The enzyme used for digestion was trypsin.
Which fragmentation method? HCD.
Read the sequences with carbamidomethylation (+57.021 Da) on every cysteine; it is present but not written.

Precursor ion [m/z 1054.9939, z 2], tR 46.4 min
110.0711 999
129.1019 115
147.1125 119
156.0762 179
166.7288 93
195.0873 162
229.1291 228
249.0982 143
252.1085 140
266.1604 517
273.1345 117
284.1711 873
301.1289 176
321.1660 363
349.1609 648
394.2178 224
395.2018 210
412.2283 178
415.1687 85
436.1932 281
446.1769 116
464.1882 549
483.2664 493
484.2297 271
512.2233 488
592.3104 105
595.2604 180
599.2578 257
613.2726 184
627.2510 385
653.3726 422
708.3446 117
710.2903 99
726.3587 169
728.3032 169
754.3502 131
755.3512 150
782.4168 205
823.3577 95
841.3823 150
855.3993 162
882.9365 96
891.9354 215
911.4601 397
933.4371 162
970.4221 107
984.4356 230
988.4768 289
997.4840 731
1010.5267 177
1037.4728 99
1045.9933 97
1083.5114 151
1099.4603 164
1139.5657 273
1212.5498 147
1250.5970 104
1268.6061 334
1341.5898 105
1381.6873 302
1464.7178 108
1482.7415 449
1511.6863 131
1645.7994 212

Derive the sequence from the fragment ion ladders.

Since the precursor at m/z 1054.9939 has charge 2+, its neutral mass is 2107.973 Da.

y ladder, read from the C-terminal end, beginning with water plus a proton (19.018):
y1 147.1125: +128.0947 = K
y2 284.1711: +137.0586 = H
y3 412.2283: +128.0572 = Q
y4 483.2664: +71.0381 = A
y6 653.3726: +170.1062 = possibly A + V, or G + L/I
y7 782.4168: +129.0442 = E
y8 911.4601: +129.0433 = E
y9 1010.5267: +99.0666 = V
y10 1139.5657: +129.0390 = E
y11 1268.6061: +129.0404 = maybe E
y12 1381.6873: +113.0812 = L/I
y13 1482.7415: +101.0542 = T
y14 1645.7994: +163.0579 = Y
Going from the last y ion to the whole peptide (MH+): 463.18 = an open gap

b series (read from the N-terminus; start 1.007, a proton):
b ion 464.1882: +463.1809 = an open gap
b ion 627.2510: +163.0628 = Y
b ion 728.3032: +101.0522 = T
b ion 841.3823: +113.0791 = L/I
b ion 970.4221: +129.0398 = maybe E
b ion 1099.4603: +129.0382 = E

The steps fix [463.1809 Da]YTL[129.0398 Da]EVEE[170.1062 Da]AQHK, where a mass stands for residues that they leave open. L is written for L/I.

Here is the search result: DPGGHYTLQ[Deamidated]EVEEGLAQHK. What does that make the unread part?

DPGGH weighs 463.182, for the gap of 463.1809.
Q[Deamidated] weighs 129.043, for the gap of 129.0398.
GL weighs 170.106, for the gap of 170.1062.
Total: 2107.981 Da calculated, 2107.973 Da from the precursor.

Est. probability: 99%
Peak annotations:
110.0711,Imm-H
129.1019,y1-H2O
147.1125,y1
195.0873,int GH
252.1085,int GGH
266.1604,y2-H2O
273.1345,int HY-CO
284.1711,y2
301.1289,int HY
349.1609,int PGGH
394.2178,y3-H2O
395.2018,y3-NH3
412.2283,y3
415.1687,int GGHY
436.1932,a5
446.1769,b5-H2O
464.1882,b5
483.2664,y4
512.2233,int PGGHY
599.2578,a6
613.2726,int PGGHYT
627.2510,b6
653.3726,y6
710.2903,b7-H2O
728.3032,b7
782.4168,y7
841.3823,b8
882.9365,y15-H2O++
891.9354,y15++
911.4601,y8
970.4221,b9
988.4768,y18-H2O++
997.4840,y18++
1010.5267,y9
1045.9933,precursor-H2O++
1099.4603,b10
1139.5657,y10
1250.5970,y11-H2O
1268.6061,y11
1381.6873,y12
1464.7178,y13-H2O
1482.7415,y13
1645.7994,y14